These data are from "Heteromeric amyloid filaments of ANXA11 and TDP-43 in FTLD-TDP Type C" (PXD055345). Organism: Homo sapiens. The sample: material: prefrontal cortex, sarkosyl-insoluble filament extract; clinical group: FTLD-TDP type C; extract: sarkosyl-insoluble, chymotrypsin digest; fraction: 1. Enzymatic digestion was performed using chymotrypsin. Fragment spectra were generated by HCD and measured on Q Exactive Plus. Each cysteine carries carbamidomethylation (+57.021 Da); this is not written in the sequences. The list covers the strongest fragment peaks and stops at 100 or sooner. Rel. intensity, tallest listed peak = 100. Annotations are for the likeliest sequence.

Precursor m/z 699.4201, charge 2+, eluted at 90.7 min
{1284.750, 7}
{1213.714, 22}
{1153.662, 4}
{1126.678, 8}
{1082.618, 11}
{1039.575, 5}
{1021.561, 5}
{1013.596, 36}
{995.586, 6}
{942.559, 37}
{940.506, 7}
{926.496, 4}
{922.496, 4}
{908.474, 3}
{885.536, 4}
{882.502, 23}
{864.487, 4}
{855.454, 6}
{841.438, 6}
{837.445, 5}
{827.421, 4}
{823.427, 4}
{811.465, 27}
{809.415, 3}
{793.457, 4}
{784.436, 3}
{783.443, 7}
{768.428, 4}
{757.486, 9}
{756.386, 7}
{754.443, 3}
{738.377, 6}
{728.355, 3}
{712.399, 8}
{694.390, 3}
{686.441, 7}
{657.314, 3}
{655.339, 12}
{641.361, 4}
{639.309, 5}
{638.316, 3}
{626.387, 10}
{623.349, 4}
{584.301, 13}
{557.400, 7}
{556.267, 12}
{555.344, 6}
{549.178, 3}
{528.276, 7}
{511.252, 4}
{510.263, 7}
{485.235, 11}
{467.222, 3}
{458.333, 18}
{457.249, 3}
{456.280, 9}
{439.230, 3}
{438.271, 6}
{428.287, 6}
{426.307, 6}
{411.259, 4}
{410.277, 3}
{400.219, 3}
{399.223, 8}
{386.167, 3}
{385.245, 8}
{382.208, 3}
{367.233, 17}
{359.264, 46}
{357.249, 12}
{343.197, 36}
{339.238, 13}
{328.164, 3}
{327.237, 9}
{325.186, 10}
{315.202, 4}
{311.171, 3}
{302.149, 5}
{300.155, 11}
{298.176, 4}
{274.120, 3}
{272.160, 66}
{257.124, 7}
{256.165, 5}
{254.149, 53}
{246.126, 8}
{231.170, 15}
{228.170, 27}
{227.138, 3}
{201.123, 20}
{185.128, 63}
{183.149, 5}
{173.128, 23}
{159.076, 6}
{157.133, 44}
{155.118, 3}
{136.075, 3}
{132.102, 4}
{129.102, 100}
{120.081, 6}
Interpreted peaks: 132.102 -> y1 +L, 231.170 -> y2 +V, 359.264 -> y3 +K, 458.333 -> y4 +V, 557.400 -> y5 +V, 686.441 -> y6 +E, 757.486 -> y7 +A, 885.536 -> y8 +Q, 942.559 -> y9 +G, 1013.596 -> y10 +A, 1126.678 -> y11 +L, 1213.714 -> y12 +S, 1284.750 -> y13 +A, 185.128 -> b2 +IA, 272.160 -> b3 +S, 385.245 -> b4 +L, 456.280 -> b5 +A, 641.361 -> b7 +GQ, 712.399 -> b8 +A, 841.438 -> b9 +E, 940.506 -> b10 +V, 1039.575 -> b11 +V, 995.586 -> y10-H2O, 254.149 -> b3-H2O, 367.233 -> b4-H2O, 438.271 -> b5-H2O, 623.349 -> b7-H2O, 694.390 -> b8-H2O, 823.427 -> b9-H2O, 922.496 -> b10-H2O, 1021.561 -> b11-H2O, 157.133 -> a2, 357.249 -> a4, 428.287 -> a5, 159.076 -> internal-AS, 173.128 -> internal-SL-CO, 201.123 -> internal-SL, 228.170 -> internal-VK, 257.124 -> internal-AGQ, 300.155 -> internal-AEV, 327.237 -> internal-VVK, 343.197 -> internal-ASLA, 386.167 -> internal-GQAE, 399.223 -> internal-AEVV, 426.307 -> internal-VVKV
Candidates, best first:
- IASLAGQAEVVKVL (confidence 99%)
PTMs: none
Precursor mass error: -2.4 ppm
Precursor neutral mass: 1396.826 Da
Residues whose order the peaks leave open: none